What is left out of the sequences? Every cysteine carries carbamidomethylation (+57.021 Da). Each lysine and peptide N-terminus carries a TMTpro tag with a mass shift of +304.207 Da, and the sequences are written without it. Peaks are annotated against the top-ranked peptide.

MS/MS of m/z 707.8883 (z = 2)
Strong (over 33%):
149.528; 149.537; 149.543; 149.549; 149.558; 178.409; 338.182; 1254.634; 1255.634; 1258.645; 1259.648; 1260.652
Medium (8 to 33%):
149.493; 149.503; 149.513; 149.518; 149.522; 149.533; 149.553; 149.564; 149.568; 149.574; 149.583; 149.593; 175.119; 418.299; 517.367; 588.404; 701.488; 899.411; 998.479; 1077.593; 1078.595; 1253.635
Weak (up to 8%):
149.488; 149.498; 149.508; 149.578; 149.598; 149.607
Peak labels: y1 = 175.119, y2 = 338.182, b1 = 418.299, b2 = 517.367, b3 = 588.404, b4 = 701.488, b7 = 1077.593
Sequence: LVALTCDYR (99%)
Modified residues: only the fixed ones
Chemical formula: C56[13C]7H104N14[15N]2O18S
Matched intensity: 17%
Taxon: Homo sapiens
Measured neutral mass: 1413.762 Da
Cleavage: one end was not made by the enzyme

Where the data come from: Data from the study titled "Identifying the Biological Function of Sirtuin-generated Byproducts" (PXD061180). Taxonomy: Homo sapiens. Protease for the digest: trypsin. Instrument: Orbitrap Fusion Lumos; fragmentation: HCD.